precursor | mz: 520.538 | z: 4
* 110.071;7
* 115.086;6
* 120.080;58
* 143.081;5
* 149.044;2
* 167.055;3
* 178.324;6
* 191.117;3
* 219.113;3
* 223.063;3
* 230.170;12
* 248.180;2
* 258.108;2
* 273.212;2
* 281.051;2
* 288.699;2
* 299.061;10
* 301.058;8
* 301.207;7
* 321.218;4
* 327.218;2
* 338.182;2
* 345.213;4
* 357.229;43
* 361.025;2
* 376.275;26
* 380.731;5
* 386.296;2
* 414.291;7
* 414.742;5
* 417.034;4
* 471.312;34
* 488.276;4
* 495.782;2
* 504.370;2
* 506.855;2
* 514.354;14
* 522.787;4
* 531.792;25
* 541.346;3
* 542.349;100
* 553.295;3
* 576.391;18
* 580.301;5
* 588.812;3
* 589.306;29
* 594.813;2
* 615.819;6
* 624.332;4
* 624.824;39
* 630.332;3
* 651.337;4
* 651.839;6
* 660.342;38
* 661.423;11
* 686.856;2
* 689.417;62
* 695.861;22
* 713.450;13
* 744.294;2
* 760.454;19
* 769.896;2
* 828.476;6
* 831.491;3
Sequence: (+229.16)-AIGAFAAADSFDHK(+72.02)K(+229.16) 0.75
Neutral mass: 2078.123 Da
Identified fragments: y1 (376.275); y2 (576.391); y2(2+) (288.699); y3 (713.450); y3(2+) (357.229); y4 (828.476); y4(2+) (414.742); y5(2+) (488.276); y6(2+) (531.792); y7(2+) (589.306); y8(2+) (624.824); y9(2+) (660.342); y10(2+) (695.861); b1 (301.207); b2 (414.291); b3 (471.312); b4 (542.349); b5 (689.417); b6 (760.454); b7 (831.491); y6-H2O(2+) (522.787); y7-H2O(2+) (580.301); y8-H2O(2+) (615.819); y9-H2O(2+) (651.337); y10-H2O(2+) (686.856); a1 (273.212); a2 (386.296); a4 (514.354); a5 (661.423); internal AA-CO (115.086); internal AA (143.081); internal AF-CO (191.117); internal AF (219.113); internal AAD (258.108); internal HK(+72.02) (338.182); immonium H (110.071); immonium F (120.080); intact tag (230.170); y9-H2O(2+) isotope (651.839)

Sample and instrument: The sample comes from Mus musculus. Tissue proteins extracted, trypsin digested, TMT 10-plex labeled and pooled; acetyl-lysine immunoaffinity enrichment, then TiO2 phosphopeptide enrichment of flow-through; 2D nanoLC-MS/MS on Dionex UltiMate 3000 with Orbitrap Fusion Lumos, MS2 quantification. Conditions of this sample: strain: C57BL/6J; material: quadriceps muscle; extract: TiO2 phosphopeptide enrichment (acetyl-lysine flow-through); sex: female; mixed groups: young, aged, aged + Corylin, pooled reference. The proteins had been digested by trypsin. Measured on Orbitrap Fusion Lumos.